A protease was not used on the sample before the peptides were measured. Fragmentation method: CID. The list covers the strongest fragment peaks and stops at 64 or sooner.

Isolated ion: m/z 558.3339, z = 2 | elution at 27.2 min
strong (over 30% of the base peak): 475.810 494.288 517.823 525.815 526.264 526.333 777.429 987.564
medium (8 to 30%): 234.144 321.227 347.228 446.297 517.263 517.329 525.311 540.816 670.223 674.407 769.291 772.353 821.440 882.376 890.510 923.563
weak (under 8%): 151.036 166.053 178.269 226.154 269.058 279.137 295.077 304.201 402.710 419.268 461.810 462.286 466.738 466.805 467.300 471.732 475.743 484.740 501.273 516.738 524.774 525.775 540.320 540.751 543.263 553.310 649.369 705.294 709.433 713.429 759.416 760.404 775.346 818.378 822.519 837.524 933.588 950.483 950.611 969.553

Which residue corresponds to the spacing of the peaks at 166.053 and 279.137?
A difference of 113.084 is observed; it matches leucine or isoleucine (L/I), residue mass 113.084.

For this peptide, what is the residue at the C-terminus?
It is methionine (M).

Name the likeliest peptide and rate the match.
KPIQRTILM[+15.9949]
Confidence: secure, 99%
Other possibilities: none found

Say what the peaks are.
y1	166.053
y2	279.137
y5	649.369
y6	777.429
y7	890.510
y8	987.564
y8++	494.288
b2	226.154
b4	467.300
b7	837.524
b7++	419.268
b8	950.611
b8++	475.810
y6-CH4SO	713.429
y6-H2O	759.416
y6-NH3	760.404
y8-CH4SO	923.563
y8-H2O	969.553
y8-CH4SO++	462.286
b3-H2O	321.227
b8-NH3	933.588
b8-H2O++	466.805
prec-CH4SO++	526.333
PIQRTI internal	709.433

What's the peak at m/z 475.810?
The peak at m/z 475.810 is the ion b8++, which here means the first 8 residues (KPIQRTIL), charge 2+.

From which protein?
Elongation factor 2 (EEF2, P13639), residues 445 to 453.

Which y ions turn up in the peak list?
y1, y2, y5, y6, y7 and y8.